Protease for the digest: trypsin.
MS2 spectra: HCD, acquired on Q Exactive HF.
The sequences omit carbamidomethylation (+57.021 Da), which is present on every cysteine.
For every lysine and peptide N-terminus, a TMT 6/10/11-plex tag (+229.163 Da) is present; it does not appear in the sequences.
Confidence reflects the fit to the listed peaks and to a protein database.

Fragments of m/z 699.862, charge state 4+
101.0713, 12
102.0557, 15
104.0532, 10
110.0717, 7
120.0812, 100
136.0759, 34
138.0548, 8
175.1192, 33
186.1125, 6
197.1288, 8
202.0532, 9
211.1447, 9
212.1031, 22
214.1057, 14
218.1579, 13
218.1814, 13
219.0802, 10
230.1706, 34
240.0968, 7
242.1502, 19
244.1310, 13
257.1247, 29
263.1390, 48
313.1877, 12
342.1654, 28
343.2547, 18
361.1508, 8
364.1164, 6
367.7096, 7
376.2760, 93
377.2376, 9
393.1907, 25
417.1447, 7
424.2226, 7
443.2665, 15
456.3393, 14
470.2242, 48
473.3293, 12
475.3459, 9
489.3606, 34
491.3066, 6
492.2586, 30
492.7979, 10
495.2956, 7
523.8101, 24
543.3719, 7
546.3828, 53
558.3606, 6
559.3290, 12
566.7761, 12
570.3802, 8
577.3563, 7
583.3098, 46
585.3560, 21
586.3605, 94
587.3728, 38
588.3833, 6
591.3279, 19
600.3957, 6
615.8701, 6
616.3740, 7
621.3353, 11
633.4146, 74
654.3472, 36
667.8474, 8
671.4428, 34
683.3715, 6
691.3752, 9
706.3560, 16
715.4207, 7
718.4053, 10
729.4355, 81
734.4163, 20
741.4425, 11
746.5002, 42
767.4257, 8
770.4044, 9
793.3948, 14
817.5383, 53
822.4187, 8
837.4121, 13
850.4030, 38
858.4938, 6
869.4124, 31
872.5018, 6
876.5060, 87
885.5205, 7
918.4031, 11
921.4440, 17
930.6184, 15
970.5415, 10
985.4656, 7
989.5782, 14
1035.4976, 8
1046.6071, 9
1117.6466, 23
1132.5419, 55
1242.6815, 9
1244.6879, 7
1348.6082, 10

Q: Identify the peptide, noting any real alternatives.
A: LISGEFIGALAM[Oxidation]SEPNAGSDVVSMR - 99%

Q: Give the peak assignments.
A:
  102.0557 imm E
  104.0532 imm M
  120.0812 imm F
  175.1192 y1
  230.1706 intact tag
  242.1502 int IGA
  313.1877 int GALA
  343.2547 b1
  364.1164 int M[Oxidation]SE
  393.1907 y3
  456.3393 b2
  492.2586 y4
  543.3719 b3
  566.7761 y11^2+
  591.3279 y5
  600.3957 b4
  706.3560 y6
  729.4355 b5
  793.3948 y7
  850.4030 y8
  858.4938 b6-H2O
  876.5060 b6
  921.4440 y9
  989.5782 b7
  1035.4976 y10
  1046.6071 b8
  1117.6466 b9
  1132.5419 y11
  1348.6082 y13